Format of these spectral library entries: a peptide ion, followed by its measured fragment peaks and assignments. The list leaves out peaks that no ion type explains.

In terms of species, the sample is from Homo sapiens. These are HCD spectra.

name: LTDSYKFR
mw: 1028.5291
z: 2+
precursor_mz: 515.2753
m_z: [120.081, 136.076, 158.093, 175.120, 187.145, 189.088, 197.129, 215.140, 217.082, 312.155, 322.189, 350.693, 408.208, 449.727, 450.283, 458.732, 506.270, 613.348, 682.367, 683.355, 700.381, 797.392, 798.385, 815.408, 898.448, 899.437, 916.455]
ab: [0.062, 0.109, 0.020, 0.228, 0.348, 0.040, 0.077, 0.176, 0.078, 0.054, 0.155, 0.173, 0.236, 0.109, 0.246, 0.536, 0.081, 0.196, 0.021, 0.046, 0.596, 0.046, 0.079, 1.000, 0.056, 0.022, 0.519]
ann: ["imm. F", "imm. Y", "y1-NH3", "y1", "a2", "int. TD-CO", "b2-H2O", "b2", "int. TD", "b3-H2O", "y2", "y5++", "y6++", "y7-H2O++", "y3", "y7++", "precursor-H2O++", "y4", "y5-H2O", "y5-NH3", "y5", "y6-H2O", "y6-NH3", "y6", "y7-H2O", "y7-NH3", "y7"]
Chance of being right: 0.99